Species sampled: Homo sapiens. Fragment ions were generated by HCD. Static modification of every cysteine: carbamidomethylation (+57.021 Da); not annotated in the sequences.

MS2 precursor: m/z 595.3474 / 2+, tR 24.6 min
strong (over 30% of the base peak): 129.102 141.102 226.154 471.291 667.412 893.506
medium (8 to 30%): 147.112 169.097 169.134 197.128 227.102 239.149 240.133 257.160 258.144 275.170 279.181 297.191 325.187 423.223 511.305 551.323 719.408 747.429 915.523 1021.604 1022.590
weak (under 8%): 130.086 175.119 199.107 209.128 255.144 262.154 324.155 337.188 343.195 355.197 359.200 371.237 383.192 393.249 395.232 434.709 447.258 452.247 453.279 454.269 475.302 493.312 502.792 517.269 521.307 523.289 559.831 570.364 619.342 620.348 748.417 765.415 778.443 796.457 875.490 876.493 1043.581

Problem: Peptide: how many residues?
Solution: Number of residues: 11.

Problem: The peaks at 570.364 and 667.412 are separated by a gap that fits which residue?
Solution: Subtraction gives 97.048, which matches the residue mass of proline (P) (97.053).

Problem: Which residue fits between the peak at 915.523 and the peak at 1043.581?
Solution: The residue mass of glutamine (Q) is 128.059, which matches the gap of 128.058.

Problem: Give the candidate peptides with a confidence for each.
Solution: APKPEPVPVQK [secure, 99%]

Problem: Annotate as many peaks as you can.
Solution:
y(4)	471.291
y(8)	893.506
internal-PK	226.154
y(1)-H2O	129.102
y(6)	667.412
a(2)	141.102
b(2)	169.097
b(3)	297.191
b(7)	719.408
y(9)²⁺	511.305
y(2)-NH3	258.144
internal-PVQ	325.187
internal-PE	227.102
y(2)-H2O	257.160
internal-PEPV	423.223
b(3)-H2O	279.181
y(2)	275.170
y(9)	1021.604
b(9)	915.523
internal-PV-CO	169.134
y(1)	147.112
internal-PV	197.128
y(10)-NH3²⁺	551.323
internal-PKPE	452.247
y(9)-NH3²⁺	502.792
y(7)-H2O	778.443
internal-PE-CO	199.107
y(8)²⁺	447.258
b(10)	1043.581
y(1)-NH3	130.086
b(5)	523.289
y(8)-H2O	875.490
y(10)²⁺	559.831
y(4)-H2O	453.279
internal-KPE	355.197
internal-KPE-H2O	337.188
y(7)	796.457
internal-PEP	324.155
y(4)-NH3	454.269
internal-PVPVQ	521.307
internal-PEPVPV	619.342
internal-PVPV	393.249
y(5)	570.364

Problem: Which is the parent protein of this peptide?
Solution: PDZ and LIM domain protein 5 (PDLIM5, Q96HC4), residues 87 to 97.

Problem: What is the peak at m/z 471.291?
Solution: The peak at m/z 471.291 comes from y(4), that is, the last 4 residues (PVQK), charge 1+.

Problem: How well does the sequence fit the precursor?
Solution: Since the calculated m/z is 595.3506, the error works out to -5.4 ppm.